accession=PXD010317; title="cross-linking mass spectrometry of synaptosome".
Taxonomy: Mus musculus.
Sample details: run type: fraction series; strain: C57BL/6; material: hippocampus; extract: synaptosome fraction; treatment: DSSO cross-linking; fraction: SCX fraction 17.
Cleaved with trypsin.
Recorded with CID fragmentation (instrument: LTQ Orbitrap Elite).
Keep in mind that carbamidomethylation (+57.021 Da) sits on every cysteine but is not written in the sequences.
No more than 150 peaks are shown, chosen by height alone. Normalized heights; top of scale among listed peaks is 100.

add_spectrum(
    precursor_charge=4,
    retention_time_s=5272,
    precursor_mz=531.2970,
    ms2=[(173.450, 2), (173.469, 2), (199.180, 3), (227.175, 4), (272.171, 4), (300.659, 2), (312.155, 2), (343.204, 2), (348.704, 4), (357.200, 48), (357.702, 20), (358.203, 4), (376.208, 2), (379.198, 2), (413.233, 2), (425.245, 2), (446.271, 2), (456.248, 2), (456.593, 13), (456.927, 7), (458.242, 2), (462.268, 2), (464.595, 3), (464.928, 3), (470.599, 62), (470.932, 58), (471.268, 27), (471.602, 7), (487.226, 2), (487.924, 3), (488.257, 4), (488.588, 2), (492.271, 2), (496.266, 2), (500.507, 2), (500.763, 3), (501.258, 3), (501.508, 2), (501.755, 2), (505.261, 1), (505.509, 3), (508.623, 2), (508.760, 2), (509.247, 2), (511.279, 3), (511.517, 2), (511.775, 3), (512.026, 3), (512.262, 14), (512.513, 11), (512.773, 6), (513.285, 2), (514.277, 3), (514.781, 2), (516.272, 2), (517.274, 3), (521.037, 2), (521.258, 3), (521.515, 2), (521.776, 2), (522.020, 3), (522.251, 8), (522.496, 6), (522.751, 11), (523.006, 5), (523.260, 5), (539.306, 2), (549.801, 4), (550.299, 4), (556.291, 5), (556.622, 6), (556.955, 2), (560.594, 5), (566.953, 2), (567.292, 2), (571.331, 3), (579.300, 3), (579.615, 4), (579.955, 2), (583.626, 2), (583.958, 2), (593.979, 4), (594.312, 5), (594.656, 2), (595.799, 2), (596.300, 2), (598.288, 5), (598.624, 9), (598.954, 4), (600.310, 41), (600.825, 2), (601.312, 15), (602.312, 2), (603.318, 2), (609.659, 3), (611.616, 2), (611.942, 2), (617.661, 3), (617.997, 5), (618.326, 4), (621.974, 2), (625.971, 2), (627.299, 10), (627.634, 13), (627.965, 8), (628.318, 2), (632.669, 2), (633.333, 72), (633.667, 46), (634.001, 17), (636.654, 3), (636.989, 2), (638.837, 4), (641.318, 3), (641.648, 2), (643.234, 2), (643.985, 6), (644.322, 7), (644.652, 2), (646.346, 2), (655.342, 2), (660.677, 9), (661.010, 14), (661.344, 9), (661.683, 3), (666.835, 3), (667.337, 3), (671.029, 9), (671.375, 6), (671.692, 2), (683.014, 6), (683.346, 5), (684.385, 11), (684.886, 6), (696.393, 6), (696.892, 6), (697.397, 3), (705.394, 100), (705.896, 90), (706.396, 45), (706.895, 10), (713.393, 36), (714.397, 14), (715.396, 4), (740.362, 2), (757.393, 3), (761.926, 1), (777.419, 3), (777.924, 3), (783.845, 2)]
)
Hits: {"RGSADIIPLTATTPPCVPKK": "medium"}
Measured neutral mass: 2121.159 Da
Assigned peaks:
413.233: y7^2
549.801: y10^2
705.394: y13^2
470.599: y13^3
492.271: y19^4
487.226: b5
600.310: b6
300.659: b6^2
713.393: b7
357.200: b7^2
462.268: b9^2
696.393: y13-H2O^2
539.306: b11-H2O^2
199.180: II-CO internal
227.175: II internal
357.702: b7^2 iso1
358.203: b7^2 iso2
470.932: y13^3 iso1
471.268: y13^3 iso2
471.602: y13^3 iso3
550.299: y10^2 iso1
601.312: b6 iso1
602.312: b6 iso2
603.318: b6 iso3
696.892: y13-H2O^2 iso1
697.397: y13-H2O^2 iso2
705.896: y13^2 iso1
706.396: y13^2 iso2
706.895: y13^2 iso3
714.397: b7 iso1
715.396: b7 iso2